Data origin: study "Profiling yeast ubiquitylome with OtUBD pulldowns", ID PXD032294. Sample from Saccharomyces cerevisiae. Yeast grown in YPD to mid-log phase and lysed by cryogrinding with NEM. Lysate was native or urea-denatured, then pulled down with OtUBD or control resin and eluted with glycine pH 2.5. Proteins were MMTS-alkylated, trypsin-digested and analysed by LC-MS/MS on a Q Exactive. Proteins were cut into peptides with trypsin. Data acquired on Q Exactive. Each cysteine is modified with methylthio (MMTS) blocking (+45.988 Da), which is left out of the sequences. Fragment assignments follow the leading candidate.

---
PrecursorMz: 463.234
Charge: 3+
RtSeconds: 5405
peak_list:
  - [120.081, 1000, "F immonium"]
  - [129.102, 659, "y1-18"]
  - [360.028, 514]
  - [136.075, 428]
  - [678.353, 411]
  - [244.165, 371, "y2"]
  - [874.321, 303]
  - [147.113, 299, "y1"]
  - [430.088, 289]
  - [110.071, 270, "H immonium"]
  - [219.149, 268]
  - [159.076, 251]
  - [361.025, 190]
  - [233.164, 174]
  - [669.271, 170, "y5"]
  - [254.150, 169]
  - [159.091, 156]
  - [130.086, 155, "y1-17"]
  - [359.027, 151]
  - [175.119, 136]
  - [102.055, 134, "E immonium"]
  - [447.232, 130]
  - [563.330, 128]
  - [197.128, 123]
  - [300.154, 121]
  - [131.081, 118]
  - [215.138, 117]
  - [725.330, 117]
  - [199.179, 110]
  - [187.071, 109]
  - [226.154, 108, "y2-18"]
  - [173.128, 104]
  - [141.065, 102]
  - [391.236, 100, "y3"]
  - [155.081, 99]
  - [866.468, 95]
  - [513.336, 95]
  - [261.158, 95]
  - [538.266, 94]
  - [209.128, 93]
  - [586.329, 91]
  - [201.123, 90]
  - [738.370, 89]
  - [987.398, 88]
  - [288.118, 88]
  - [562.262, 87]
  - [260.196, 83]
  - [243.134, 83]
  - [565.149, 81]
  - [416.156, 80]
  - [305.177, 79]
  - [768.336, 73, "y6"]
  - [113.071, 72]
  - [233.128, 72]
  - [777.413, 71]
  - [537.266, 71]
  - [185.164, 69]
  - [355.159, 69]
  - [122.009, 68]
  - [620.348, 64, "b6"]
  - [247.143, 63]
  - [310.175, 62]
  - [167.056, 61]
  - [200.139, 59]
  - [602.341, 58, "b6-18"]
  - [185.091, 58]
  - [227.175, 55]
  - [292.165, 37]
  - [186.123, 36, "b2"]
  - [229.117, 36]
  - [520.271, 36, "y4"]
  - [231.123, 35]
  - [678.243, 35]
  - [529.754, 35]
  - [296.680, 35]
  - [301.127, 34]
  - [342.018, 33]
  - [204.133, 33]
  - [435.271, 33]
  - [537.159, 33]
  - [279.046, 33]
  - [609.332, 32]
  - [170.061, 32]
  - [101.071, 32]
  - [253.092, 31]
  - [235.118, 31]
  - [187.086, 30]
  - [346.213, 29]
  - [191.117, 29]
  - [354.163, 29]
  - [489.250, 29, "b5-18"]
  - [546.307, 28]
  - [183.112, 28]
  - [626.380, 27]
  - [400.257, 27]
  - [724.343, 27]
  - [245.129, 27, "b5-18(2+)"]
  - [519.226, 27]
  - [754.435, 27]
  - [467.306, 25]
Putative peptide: GKHPSIVCEFPK (high)
Mods: only the fixed ones
Chemical formula: C62H98N16O16S2
Monoisotopic mass: 1386.6788 Da
Backbone bonds with an ion: 7 of 11
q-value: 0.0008
Protein match: Elongator complex protein 1 (IKI3, Q06706)
Protein positions: 509-520
Precursor neutral mass: 1386.680 Da
Stretches of unproven order: G1-K2, H3-I6